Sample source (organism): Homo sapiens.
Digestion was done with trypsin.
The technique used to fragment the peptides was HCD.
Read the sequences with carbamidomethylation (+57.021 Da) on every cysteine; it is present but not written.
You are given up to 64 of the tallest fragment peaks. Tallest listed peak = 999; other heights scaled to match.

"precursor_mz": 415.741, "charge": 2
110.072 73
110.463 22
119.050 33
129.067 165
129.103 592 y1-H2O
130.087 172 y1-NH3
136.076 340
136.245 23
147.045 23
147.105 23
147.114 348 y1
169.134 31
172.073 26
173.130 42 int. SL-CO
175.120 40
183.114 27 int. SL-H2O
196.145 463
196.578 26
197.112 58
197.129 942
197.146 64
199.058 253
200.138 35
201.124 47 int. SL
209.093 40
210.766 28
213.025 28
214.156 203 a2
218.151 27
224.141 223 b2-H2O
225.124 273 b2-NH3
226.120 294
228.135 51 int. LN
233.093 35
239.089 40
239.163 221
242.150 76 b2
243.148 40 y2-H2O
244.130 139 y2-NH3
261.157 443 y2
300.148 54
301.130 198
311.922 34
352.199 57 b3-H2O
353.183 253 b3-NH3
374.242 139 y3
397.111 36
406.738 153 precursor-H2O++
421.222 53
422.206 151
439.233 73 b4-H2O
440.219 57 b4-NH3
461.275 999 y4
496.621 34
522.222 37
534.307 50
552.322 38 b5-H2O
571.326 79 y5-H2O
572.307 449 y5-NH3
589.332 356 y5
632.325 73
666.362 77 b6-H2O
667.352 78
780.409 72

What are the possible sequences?
QIQSLNK
Certainty: 0.99

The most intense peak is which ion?
The signal at m/z 461.275 corresponds to y4, namely the last 4 residues (SLNK), charge 1+.

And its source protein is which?
Mediator of RNA polymerase II transcription subunit 8 (MED8, Q96G25), residues 139 to 145.

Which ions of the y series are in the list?
y1, y2, y3, y4 and y5.

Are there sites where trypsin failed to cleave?
The peptide contains none.